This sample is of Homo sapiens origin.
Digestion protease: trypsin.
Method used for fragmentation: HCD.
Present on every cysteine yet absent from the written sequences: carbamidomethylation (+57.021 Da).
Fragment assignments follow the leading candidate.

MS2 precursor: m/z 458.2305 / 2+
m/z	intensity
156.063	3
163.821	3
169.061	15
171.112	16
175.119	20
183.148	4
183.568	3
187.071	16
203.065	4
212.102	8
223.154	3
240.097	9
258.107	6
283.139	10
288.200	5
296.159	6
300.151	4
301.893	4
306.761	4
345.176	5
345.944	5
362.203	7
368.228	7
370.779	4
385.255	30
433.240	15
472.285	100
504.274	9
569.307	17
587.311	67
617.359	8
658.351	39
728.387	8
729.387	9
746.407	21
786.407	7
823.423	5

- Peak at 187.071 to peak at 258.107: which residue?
  The residue mass of alanine (A) is 71.037, which matches the gap of 71.036.

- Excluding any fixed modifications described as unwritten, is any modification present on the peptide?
  No, none to report.

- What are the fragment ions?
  {"169.06": "b2-H2O", "175.12": "y1", "187.07": "b2", "203.07": "int(DS)", "240.10": "b3-H2O", "258.11": "b3", "288.20": "y2", "368.23": "y3-NH3", "385.26": "y3", "472.29": "y4", "569.31": "y5-H2O", "587.31": "y5", "658.35": "y6", "729.39": "y7", "786.41": "y8"}

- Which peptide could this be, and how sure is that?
  EGAADSPLR
P(correct): 99%
Could also be: n/a